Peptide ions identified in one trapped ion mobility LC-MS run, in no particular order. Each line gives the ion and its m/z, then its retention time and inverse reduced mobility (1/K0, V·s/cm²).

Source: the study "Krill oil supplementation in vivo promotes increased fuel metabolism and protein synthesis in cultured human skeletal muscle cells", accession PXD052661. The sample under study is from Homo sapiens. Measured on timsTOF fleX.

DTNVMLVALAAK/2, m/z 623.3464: 38.6 min, 1/K0 0.877
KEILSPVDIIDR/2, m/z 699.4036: 31.5 min, 1/K0 0.904
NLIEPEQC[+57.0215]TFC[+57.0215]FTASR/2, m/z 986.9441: 34.7 min, 1/K0 1.023
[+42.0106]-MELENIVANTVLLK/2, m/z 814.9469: 64.0 min, 1/K0 1.010
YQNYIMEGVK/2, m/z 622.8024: 22.3 min, 1/K0 0.890
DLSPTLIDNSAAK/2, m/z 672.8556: 26.4 min, 1/K0 0.889
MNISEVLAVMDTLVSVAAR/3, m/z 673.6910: 65.5 min, 1/K0 0.890
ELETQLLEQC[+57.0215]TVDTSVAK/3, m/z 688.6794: 32.4 min, 1/K0 0.867
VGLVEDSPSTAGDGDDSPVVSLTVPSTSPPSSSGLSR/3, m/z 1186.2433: 41.6 min, 1/K0 1.018
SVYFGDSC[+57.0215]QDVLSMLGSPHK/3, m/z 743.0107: 41.1 min, 1/K0 0.899
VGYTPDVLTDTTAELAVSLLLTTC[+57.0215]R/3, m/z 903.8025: 64.8 min, 1/K0 0.998
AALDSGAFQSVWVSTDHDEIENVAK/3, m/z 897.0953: 38.9 min, 1/K0 0.900
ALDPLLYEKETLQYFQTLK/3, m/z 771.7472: 53.3 min, 1/K0 0.864
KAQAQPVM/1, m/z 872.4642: 8.7 min, 1/K0 1.203
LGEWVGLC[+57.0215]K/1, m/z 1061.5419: 27.2 min, 1/K0 1.274